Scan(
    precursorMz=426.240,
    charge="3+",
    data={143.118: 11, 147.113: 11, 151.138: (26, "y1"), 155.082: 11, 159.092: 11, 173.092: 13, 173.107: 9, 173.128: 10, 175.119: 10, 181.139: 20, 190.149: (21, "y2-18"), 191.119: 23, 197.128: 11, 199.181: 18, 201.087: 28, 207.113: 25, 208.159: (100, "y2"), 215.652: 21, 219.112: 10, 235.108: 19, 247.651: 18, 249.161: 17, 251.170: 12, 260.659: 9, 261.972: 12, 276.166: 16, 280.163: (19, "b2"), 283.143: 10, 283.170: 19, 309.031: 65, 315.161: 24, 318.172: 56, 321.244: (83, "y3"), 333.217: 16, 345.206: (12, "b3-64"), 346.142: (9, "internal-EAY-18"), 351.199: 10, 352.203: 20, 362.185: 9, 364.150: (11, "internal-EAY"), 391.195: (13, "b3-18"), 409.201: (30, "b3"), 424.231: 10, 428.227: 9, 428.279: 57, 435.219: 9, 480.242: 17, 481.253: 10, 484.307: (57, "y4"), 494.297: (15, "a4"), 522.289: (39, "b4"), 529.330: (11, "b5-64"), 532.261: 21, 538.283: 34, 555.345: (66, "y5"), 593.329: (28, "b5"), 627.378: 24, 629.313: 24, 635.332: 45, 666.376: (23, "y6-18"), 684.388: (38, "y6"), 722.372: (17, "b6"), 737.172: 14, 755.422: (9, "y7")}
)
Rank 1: M(+15.99)K(+4.03)EIAEAYLGK(+4.03) (confident, 99%)
Theoretical neutral mass: 1275.6984 Da
Cleavages seen: 9 of 10
Source protein: Heat shock cognate 71 kDa protein (HSPA8, P11142)
Protein positions: 127-137
Protein's organism: Homo sapiens
Precursor neutral mass: 1275.698 Da

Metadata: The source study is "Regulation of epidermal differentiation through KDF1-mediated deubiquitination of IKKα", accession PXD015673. Sample origin: Homo sapiens. The sample: material: keratinocytes; treatment: calcium shift; time: 24 h after calcium shift; extract: tandem affinity purification (Ni-NTA and anti-HA); silac mix: heavy HA-His6-KDF1 transfected vs light control. Spectrometer: Q Exactive.